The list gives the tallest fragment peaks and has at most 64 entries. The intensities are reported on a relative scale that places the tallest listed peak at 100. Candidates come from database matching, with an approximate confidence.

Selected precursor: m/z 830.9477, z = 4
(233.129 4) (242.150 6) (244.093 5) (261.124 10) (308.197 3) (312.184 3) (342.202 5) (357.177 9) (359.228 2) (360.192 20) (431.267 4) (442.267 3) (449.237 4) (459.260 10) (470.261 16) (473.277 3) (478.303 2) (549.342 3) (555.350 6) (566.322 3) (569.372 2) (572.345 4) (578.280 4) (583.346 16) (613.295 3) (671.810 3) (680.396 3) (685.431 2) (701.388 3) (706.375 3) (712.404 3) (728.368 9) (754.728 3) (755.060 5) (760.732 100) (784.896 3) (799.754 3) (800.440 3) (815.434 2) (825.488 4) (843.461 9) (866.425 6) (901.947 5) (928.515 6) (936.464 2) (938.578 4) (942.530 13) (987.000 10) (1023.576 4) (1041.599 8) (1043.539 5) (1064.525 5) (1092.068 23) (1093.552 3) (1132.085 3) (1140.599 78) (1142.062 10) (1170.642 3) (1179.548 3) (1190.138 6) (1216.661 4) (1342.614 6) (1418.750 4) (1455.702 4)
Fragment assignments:
760.732  y19 3+
1140.599  y19 2+
1092.068  y18 2+
360.192  int(PYV)
470.261  b4
583.346  b5
942.530  b8
459.260  int(PYVV)
987.000  y16 2+
261.124  int(PY)
843.461  b7
357.177  int(LDQ)
1041.599  b9
242.150  int(QI)
1190.138  y20 2+
866.425  y13 2+
555.350  a5
1342.614  y10
1043.539  y17 2+
901.947  y14 2+
244.093  int(DQ)
1064.525  y8
342.202  b3
1455.702  y11
449.237  y3
578.280  y4
233.129  int(PY-CO)
706.375  y5
1179.548  y9
1132.085  y19-NH3 2+
308.197  int(PPL)
549.342  int(PPLGLA)
784.896  y12 2+
473.277  int(IPYV)
680.396  b6
671.810  y10 2+
442.267  a4
566.322  b5-NH3
936.464  y7
478.303  int(PPLGL)
Putative IDs:
1) ILDQIPYVVPPLGLAYIIYDQTEKEHHR	0.99
PTMs: none | Molecular formula: C155H238N38O43 | Calculated monoisotopic mass: 3319.7605 Da | Explained intensity: 82% | Backbone bonds with an ion: 21 of 27 | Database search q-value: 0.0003 | Source protein: Cytochrome b-c1 complex subunit 8 (PSYICH_LOCUS4723, A0A9P0G8J7) | Observed mass: 3319.762 Da | Residues whose order the peaks leave open: I1-D3, G13-L14, T22-E23, H26-R28

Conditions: This one is from Psylliodes chrysocephalus. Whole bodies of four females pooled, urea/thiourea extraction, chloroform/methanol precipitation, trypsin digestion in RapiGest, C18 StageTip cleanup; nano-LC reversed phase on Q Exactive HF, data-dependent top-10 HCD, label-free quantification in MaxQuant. enzyme=trypsin. The technique used to fragment the peptides was HCD.